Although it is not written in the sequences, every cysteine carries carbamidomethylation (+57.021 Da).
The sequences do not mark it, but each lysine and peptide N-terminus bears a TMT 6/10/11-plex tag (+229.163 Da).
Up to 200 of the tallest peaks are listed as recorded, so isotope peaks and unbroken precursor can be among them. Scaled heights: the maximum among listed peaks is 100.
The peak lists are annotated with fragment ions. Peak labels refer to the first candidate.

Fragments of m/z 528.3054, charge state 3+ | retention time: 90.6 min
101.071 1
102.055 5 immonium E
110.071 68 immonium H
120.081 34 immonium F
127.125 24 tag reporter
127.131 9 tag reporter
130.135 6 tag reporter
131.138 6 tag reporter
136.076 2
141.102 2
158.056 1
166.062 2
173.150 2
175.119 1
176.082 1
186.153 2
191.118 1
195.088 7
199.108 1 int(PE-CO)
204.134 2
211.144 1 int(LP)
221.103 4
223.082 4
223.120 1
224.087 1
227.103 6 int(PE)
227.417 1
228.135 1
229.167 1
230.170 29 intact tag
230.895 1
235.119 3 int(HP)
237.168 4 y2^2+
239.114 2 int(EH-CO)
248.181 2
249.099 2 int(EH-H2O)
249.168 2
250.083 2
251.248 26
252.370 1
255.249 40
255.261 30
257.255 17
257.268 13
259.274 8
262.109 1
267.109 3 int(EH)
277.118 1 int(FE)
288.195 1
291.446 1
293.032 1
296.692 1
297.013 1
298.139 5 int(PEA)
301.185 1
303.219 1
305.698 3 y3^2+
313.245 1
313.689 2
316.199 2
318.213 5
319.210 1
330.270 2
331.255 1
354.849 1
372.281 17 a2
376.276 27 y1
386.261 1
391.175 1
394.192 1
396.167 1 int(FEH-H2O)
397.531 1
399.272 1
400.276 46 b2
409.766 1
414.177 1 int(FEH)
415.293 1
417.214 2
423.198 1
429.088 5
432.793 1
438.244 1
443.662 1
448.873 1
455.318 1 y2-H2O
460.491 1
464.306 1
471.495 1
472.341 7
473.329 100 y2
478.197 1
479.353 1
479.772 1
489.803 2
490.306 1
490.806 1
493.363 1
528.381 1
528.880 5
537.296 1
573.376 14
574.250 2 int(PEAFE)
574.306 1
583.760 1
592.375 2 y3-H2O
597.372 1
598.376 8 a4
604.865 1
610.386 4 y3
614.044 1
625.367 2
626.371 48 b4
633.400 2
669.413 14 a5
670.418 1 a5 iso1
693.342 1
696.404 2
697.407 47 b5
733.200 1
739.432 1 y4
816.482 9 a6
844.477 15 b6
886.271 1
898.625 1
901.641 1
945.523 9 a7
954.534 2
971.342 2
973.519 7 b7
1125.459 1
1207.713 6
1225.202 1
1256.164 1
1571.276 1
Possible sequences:
#1 GLPEAFEHPK, probability 99%
PTMs: only the fixed ones | Error: +1.4 ppm | Share of listed intensity explained: 67% | Neutral mass: 1581.894 Da | Residues the ladder does not order: G1-L2, P3-E4

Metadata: Sampled organism(s): Cyprinodon variegatus. Sample conditions: run type: fraction series; material: liver; sex: male; TMT mix: 5 ethinyl estradiol 100 ng/L pools and 5 solvent control (DMSO) pools; time: 7 days exposure. Digestion of the proteins employed trypsin. The peptides were measured on LTQ Orbitrap Elite.